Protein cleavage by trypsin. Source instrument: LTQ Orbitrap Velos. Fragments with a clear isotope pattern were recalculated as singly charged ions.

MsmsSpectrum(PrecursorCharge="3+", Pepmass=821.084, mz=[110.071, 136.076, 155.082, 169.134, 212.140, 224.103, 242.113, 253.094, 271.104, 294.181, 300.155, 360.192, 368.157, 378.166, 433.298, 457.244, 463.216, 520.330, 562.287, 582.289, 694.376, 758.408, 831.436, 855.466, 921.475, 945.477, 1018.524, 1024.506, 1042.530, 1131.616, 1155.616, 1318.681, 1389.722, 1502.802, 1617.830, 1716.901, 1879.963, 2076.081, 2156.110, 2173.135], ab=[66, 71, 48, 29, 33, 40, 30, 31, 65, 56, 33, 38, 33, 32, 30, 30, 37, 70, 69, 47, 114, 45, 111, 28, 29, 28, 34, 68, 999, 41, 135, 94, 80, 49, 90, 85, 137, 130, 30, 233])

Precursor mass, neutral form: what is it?
2460.230 Da, calculated as (m/z − 1.00728) × 3.

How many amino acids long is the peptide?
Residues: 21.

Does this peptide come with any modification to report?
Yes. What should be reported: propionamide on C18 and a TMT 6/10/11-plex tag on K21.

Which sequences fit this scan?
GSSGPPVYVDLAYIPNHC(+71.04)SGK(+229.16)
Match probability: 0.99

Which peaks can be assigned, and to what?
110.07 (immonium H), 136.08 (immonium Y), 155.08 (int(GP)), 224.10 (int(SGP-H2O)), 242.11 (int(SGP)), 271.10 (b4-H2O), 294.18 (int(PPV)), 300.16 (int(DLA)), 360.19 (int(PVY)), 368.16 (b5-H2O), 378.17 (int(YVD)), 433.30 (y2), 457.24 (int(PPVY)), 463.22 (int(DLAY)), 520.33 (y3), 582.29 (b7), 694.38 (y4), 831.44 (y5), 945.48 (y6), 1042.53 (y7), 1155.62 (y8), 1318.68 (y9), 1389.72 (y10), 1502.80 (y11), 1617.83 (y12), 1716.90 (y13), 1879.96 (y14), 2076.08 (y16), 2156.11 (y17-NH3), 2173.14 (y17)

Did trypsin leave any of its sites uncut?
No.